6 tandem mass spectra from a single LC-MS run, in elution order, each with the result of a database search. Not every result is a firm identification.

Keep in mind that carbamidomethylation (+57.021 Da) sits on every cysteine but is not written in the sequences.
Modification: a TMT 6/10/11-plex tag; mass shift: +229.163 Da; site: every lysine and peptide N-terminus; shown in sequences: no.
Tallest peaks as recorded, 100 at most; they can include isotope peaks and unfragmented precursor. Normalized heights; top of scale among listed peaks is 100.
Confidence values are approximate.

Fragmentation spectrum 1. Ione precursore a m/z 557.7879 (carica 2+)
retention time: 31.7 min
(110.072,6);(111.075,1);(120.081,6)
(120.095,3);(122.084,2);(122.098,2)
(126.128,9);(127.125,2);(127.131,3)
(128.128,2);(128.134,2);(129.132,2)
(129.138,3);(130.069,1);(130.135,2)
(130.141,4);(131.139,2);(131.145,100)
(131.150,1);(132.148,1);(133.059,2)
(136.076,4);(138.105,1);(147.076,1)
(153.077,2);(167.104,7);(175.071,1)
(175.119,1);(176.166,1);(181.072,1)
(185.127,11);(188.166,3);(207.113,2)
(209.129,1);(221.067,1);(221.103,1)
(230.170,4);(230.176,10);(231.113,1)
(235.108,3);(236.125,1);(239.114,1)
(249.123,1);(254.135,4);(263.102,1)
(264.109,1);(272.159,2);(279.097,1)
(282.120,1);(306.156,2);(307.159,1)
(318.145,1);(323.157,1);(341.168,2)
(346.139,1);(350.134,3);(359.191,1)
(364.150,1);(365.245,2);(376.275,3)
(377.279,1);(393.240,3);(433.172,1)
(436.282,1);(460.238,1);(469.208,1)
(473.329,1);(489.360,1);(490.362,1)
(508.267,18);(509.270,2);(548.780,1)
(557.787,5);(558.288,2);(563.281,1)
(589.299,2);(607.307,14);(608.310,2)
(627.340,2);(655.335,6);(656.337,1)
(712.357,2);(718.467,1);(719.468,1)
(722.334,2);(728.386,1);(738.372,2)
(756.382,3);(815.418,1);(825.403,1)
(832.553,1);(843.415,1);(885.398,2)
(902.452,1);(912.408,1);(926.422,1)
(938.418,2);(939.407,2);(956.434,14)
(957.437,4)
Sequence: no peptide assigned

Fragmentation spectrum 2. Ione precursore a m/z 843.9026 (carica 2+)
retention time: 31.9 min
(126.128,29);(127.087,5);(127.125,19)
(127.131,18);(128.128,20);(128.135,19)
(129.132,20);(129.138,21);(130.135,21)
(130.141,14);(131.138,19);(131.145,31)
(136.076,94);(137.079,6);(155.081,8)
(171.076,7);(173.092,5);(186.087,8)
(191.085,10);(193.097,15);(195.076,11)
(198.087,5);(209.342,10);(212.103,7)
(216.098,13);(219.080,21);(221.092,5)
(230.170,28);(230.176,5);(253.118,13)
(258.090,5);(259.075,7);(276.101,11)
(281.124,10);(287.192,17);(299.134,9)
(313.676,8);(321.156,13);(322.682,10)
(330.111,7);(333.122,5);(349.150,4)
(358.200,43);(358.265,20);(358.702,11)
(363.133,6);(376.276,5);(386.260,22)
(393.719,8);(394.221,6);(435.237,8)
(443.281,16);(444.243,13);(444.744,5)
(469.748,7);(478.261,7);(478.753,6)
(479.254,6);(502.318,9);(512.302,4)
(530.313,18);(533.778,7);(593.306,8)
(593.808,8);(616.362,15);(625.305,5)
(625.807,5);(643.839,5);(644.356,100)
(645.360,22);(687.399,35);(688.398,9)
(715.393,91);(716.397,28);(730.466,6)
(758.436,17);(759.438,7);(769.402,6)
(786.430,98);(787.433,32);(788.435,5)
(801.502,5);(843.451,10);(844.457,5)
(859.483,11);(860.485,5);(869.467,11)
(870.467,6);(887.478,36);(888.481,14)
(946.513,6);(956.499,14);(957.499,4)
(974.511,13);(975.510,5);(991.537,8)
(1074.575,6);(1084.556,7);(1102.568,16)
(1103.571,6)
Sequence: GVGSNAATSQM(+15.99)AGGYA, probability 99%
Bonds covered: 11 of 15
Assigned peaks: 644.356 b5, 786.430 b7, 136.076 immonium Y, 715.393 b6, 887.478 b8, 687.399 a6, 787.433 b7 13C, 131.145 tag reporter, 126.128 tag reporter, 230.170 tag ion, 716.397 b6 13C, 386.260 b2, 645.360 b5 13C, 219.080 int(M(+15.99)A), 130.135 tag reporter, 129.138 tag reporter, 129.132 tag reporter, 358.265 a2, 128.128 tag reporter, 131.138 tag reporter, 128.135 tag reporter, 127.125 tag reporter, 127.131 tag reporter, 530.313 b4, 758.436 a7, 287.192 b1, 443.281 b3, 1102.568 b10, 193.097 int(GY-CO), 616.362 a5, 130.141 tag reporter, 888.481 b8 13C, 956.499 b9-H2O, 216.098 int(SQ), 974.511 b9, 253.118 y2, 276.101 int(QM(+15.99)), 859.483 a8, 869.467 b8-H2O, 191.085 int(M(+15.99)A-CO), 502.318 a4, 688.398 a6 13C, 155.081 int(AT-H2O), 186.087 int(NA), 1084.556 b10-H2O, 759.438 a7 13C, 137.079 immonium Y 13C, 946.513 a9, 1074.575 a10, 1103.571 b10 13C, 363.133 int(SQM(+15.99)), 769.402 b7-NH3, 870.467 b8-H2O 13C, 173.092 int(AT), 198.087 int(SQ-H2O), 333.122 int(M(+15.99)AGG), 860.485 a8 13C, 975.510 b9 13C, 221.092 int(GY), 788.435 b7 13C2, 957.499 b9-H2O 13C, 349.150 y4-H2O, 512.302 b4-H2O

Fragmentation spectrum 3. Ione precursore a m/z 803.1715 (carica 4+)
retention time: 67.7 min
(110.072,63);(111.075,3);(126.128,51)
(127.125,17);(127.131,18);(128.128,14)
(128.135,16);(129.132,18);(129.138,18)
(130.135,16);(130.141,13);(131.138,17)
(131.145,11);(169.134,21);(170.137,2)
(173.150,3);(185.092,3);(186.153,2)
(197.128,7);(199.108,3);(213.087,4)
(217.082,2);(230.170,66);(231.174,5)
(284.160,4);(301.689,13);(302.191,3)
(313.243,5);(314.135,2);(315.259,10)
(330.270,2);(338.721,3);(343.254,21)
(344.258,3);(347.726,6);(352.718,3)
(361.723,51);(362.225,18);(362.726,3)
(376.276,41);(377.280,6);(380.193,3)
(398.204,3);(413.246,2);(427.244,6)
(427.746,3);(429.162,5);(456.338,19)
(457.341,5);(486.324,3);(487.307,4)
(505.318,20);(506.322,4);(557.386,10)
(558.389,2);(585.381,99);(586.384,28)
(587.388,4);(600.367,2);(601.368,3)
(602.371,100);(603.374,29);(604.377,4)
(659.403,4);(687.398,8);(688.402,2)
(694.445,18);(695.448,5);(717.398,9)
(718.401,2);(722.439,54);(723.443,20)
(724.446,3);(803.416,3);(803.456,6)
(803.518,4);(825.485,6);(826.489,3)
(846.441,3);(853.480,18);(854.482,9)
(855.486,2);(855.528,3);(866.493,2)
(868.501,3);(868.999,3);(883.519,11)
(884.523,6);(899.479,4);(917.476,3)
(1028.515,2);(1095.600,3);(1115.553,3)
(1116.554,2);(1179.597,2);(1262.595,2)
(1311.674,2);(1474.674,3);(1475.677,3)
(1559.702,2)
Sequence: ILEHMPVSNQKPDTDEAEDPEK, probability 99%
Bonds covered: 13 of 21
Assigned peaks: 602.371 y3, 585.381 b3, 230.170 tag ion, 110.072 immonium H, 722.439 b4, 126.128 tag reporter, 361.723 b4++, 376.276 y1, 603.374 y3 13C, 586.384 b3 13C, 169.134 int(PV-CO), 343.254 b1, 723.443 b4 13C, 505.318 y2, 456.338 b2, 853.480 b5, 362.225 b4++ 13C, 694.445 a4, 127.131 tag reporter, 129.138 tag reporter, 129.132 tag reporter, 131.138 tag reporter, 127.125 tag reporter, 130.135 tag reporter, 128.135 tag reporter, 128.128 tag reporter, 130.141 tag reporter, 301.689 y3++, 131.145 tag reporter, 883.519 int(PVSNQK), 557.386 a3, 315.259 a1, 854.482 b5 13C, 717.398 y4, 687.398 int(SNQK), 197.128 int(PV), 825.485 a5, 377.280 y1 13C, 884.523 int(PVSNQK) 13C, 427.244 b5++, 695.448 a4 13C, 231.174 tag ion 13C, 429.162 int(PDTD), 457.341 b2 13C, 604.377 y3 13C2, 213.087 int(PD), 284.160 int(PVS), 487.307 y2-H2O, 506.322 y2 13C, 587.388 b3 13C2, 917.476 y6, 352.718 b4-H2O++, 111.075 immonium H 13C, 1474.674 y11, 826.489 a5 13C, 846.441 y5, 302.191 y3++ 13C, 1475.677 y11 13C, 185.092 int(PD-CO), 724.446 b4 13C2, 427.746 b5++ 13C, 362.726 b4++ 13C2, 344.258 b1 13C, 486.324 int(QK), 380.193 int(LEH), 868.999 b11++ 13C, 398.204 int(PVSN), 868.501 b11++, 718.401 y4 13C, 688.402 int(SNQK) 13C, 170.137 int(PV-CO) 13C, 600.367 int(NQK), 217.082 int(DT), 1028.515 y7-H2O, 558.389 a3 13C, 855.486 b5 13C2, 314.135 int(PDT), 1262.595 y9

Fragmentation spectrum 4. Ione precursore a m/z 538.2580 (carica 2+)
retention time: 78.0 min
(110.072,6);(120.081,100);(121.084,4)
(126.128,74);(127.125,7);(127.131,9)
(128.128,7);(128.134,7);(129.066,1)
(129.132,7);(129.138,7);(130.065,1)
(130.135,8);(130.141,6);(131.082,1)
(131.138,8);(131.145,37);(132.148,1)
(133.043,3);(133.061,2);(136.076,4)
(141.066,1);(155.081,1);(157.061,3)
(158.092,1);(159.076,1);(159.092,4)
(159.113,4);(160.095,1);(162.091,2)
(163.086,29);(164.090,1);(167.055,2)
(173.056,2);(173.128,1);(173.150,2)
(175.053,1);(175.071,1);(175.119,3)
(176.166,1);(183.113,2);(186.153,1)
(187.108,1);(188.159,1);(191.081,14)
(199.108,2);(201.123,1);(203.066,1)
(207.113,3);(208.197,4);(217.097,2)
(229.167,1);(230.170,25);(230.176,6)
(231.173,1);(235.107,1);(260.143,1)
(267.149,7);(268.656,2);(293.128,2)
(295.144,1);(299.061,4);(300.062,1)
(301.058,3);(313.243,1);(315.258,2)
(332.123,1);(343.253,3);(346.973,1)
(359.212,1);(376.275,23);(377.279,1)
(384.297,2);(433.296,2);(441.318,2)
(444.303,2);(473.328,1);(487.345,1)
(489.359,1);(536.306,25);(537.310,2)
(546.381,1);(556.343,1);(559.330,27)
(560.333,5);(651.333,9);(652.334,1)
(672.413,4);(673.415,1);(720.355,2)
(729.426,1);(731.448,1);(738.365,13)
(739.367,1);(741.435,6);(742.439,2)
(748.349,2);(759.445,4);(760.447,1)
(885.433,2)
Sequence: no confident match

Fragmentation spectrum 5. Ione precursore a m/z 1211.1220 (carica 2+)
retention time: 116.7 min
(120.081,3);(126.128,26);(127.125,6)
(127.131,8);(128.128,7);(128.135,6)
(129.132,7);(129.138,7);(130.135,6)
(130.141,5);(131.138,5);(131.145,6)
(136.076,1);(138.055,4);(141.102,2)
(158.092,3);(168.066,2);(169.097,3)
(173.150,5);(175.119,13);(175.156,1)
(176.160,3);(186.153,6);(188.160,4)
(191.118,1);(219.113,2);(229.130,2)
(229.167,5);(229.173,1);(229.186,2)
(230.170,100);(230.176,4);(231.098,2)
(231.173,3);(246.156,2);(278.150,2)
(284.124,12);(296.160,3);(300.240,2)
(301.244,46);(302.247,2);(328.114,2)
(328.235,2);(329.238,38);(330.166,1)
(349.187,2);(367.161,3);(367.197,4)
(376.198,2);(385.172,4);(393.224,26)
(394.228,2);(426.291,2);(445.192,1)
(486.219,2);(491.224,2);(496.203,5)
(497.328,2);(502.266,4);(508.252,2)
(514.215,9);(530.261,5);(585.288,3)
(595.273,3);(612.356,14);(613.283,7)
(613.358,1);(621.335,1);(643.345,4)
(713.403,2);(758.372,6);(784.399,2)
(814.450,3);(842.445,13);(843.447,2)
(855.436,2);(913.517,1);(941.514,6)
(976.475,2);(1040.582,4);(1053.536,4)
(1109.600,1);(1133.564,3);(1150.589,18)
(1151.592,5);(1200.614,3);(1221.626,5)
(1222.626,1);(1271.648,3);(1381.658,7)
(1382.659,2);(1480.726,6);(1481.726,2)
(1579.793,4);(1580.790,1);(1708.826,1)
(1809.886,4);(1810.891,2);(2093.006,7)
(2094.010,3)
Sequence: VPADTEVVCAPPTAYIDFAR, probability 99%
Bonds covered: 18 of 19
Assigned peaks: 230.170 tag ion, 301.244 a1, 329.238 b1, 126.128 tag reporter, 393.224 y3, 1150.589 y10, 612.356 b4, 842.445 b6, 175.119 y1, 284.124 int(PAD), 514.215 int(PADTE), 127.131 tag reporter, 2093.006 y19, 129.132 tag reporter, 1381.658 y12, 129.138 tag reporter, 613.283 int(PADTEV), 128.128 tag reporter, 941.514 b7, 128.135 tag reporter, 131.145 tag reporter, 127.125 tag reporter, 1480.726 y13, 130.135 tag reporter, 131.138 tag reporter, 530.261 int(PPTAY), 1151.592 y10 13C, 130.141 tag reporter, 1221.626 y11, 1809.886 y16, 1053.536 y9, 1579.793 y14, 367.197 int(APPT), 1040.582 b8, 643.345 int(PPTAYI), 385.172 int(PADT), 2094.010 y19 13C, 169.097 int(PA), 120.081 immonium F, 1200.614 b9, 814.450 a6, 1133.564 y10-NH3, 296.160 int(PPT), 1271.648 b10, 158.092 y1-NH3, 231.173 tag ion 13C, 508.252 y4, 855.436 y7, 141.102 int(PA-CO), 1810.891 y16 13C, 497.328 b3, 1382.659 y12 13C, 231.098 int(TE), 394.228 y3 13C, 376.198 y3-NH3, 246.156 y2, 1481.726 y13 13C, 843.447 b6 13C, 784.399 y6, 278.150 int(PPT-H2O), 219.113 int(FA), 713.403 b5, 229.130 y2-NH3, 426.291 b2, 302.247 a1 13C, 491.224 y4-NH3, 913.517 a7, 1580.790 y14 13C, 621.335 y5, 136.076 immonium Y, 330.166 int(TEV), 191.118 int(FA-CO), 1222.626 y11 13C, 613.358 b4 13C, 1708.826 y15, 445.192 int(DTEV)

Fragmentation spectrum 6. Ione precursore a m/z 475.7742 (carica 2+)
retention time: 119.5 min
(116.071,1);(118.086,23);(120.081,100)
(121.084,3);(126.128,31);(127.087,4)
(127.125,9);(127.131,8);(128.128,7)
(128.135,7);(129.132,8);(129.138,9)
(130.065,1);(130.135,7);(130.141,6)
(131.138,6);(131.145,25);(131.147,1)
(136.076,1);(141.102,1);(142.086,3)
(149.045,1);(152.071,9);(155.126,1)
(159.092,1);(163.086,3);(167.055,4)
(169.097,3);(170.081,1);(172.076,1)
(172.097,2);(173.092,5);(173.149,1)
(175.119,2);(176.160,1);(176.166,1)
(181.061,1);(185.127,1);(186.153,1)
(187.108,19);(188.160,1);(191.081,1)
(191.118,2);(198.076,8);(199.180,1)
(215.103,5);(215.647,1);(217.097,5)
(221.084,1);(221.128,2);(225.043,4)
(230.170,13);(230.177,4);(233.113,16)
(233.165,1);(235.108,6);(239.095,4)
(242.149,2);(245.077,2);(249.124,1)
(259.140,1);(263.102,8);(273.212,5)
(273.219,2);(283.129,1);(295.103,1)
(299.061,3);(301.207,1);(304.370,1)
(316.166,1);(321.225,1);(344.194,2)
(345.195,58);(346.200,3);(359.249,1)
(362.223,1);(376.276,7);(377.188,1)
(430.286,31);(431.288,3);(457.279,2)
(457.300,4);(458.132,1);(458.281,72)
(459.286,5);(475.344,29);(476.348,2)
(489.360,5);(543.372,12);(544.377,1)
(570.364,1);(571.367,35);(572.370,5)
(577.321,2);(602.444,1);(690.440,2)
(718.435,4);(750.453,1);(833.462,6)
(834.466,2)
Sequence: unassigned

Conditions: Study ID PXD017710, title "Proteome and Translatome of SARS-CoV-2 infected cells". Sample source (organism): Homo sapiens. Cleavage enzyme: trypsin. Peptides were fragmented with HCD and the spectra were recorded on Q Exactive HF.